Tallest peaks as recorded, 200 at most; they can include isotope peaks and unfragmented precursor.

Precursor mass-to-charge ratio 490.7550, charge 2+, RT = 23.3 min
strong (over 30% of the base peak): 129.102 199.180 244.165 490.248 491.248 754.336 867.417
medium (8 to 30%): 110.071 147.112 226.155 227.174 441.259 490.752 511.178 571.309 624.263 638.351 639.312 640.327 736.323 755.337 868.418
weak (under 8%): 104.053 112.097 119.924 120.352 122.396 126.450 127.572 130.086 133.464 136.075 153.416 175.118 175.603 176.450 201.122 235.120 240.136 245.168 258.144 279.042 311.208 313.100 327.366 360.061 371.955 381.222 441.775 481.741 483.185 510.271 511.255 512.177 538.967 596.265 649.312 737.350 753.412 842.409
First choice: ILDEEHPK
Confidence: 99%
Molecular formula: C43H69N11O15
Monoisotopic mass: 979.4975 Da
Precursor error: -2.1 ppm
Bonds covered: 7 of 7
Source protein: ATP-binding cassette sub-family C member 5 (ABCC5, O15440)
Species: Homo sapiens
Neutral mass: 979.495 Da
Residues the ladder does not order: none
Explained peaks:
imm(H) 110.071
y1-H2O 129.102
y1-NH3 130.086
y1 147.112
a2 199.180
y2-H2O 226.155
b2 227.174
int(HP) 235.120
y2 244.165
y2 M+1 245.168
y3 381.222
parent-H2O^2+ 481.741
parent^2+ 490.752
y4 510.271
int(DEEH) 511.178
int(DEEH) M+1 512.177
y5 639.312
y6-H2O 736.323
b6 737.350
y6 754.336
y6 M+1 755.337
y7 867.417
y7 M+1 868.418

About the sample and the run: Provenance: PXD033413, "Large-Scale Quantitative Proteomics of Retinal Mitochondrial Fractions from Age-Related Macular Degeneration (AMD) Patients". This sample is of Homo sapiens origin. Experimental condition: material: retinal pigment epithelium, organelle-enriched fraction; clinical group: early AMD (Minnesota Grading System stage 2). enzyme=trypsin. The experiment used Orbitrap Fusion Lumos as its mass spectrometer.